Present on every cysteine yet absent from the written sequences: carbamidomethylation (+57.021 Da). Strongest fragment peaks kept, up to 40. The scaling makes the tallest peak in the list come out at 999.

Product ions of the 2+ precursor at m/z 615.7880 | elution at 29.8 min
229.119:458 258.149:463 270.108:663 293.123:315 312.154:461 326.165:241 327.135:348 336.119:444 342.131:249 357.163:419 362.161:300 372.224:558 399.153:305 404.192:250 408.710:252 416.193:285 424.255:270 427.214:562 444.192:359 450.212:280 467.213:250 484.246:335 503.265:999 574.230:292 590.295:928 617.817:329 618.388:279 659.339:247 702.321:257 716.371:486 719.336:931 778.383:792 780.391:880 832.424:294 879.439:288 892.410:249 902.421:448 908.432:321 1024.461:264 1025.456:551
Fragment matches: 503.265 y4; 590.295 y5 +S; 719.336 y6 +E; 832.424 y7 +L; 270.108 b3 +GPD; 399.153 b4 +E; 258.149 y2-NH3; 702.321 y6-NH3; 342.131 int. PDE; 444.192 int. SPMQ
Best match: GPDELESPMQK
Confidence in the match: almost certain
Mods: none; Elemental formula: C51H83N13O20S; Calculated mass: 1229.5598 Da; Matched intensity: 32%; Bonds covered: 5 of 10; Observed mass: 1229.561 Da; Order taken from the database: G1-D3, P8-K11

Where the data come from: The biological material was derived from Arabidopsis thaliana. Sample conditions: extract: IgG bead affinity purification, in-gel tryptic digest. The digestion used trypsin. The data come from maXis.